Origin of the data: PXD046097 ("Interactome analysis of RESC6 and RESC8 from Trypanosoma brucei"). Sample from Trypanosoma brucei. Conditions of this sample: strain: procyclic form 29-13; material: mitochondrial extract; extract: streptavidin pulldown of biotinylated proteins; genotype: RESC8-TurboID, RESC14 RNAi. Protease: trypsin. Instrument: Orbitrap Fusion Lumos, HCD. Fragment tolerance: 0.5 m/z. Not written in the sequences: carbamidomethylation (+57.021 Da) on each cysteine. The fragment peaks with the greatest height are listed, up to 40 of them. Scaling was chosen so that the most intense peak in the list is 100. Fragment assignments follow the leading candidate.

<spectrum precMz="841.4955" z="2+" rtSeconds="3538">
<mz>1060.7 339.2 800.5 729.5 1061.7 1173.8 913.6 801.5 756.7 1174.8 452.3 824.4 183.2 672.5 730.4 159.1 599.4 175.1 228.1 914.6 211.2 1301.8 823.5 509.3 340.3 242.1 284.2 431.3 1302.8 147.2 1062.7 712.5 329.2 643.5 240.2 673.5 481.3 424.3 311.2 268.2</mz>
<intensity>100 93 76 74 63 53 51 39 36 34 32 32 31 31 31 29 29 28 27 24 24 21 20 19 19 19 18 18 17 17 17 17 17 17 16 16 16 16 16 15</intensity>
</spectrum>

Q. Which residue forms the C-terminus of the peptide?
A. Arginine, symbol R.

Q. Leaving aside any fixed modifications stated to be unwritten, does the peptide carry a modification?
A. No.

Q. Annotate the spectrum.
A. 175.1 y1 +R, 672.5 y7, 729.5 y8 +G, 800.5 y9 +A, 913.6 y10 +I, 1060.7 y11 +F, 1173.8 y12 +I, 1301.8 y13 +Q, 756.7 y15^2 +PL, 268.2 b3 +GIP, 509.3 b5 +LQ, 712.5 y8-NH3, 240.2 a3, 481.3 a5, 673.5 y7 isotope, 730.4 y8 isotope, 801.5 y9 isotope, 914.6 y10 isotope, 1061.7 y11 isotope, 1174.8 y12 isotope, 1302.8 y13 isotope

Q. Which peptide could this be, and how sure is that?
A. GIPLQIFIAGPAGSGKR
Estimated probability: 0.99

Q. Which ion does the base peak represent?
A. Ion: y11. m/z: 1060.7. Corresponds to the last 11 residues (FIAGPAGSGKR), charge 1+.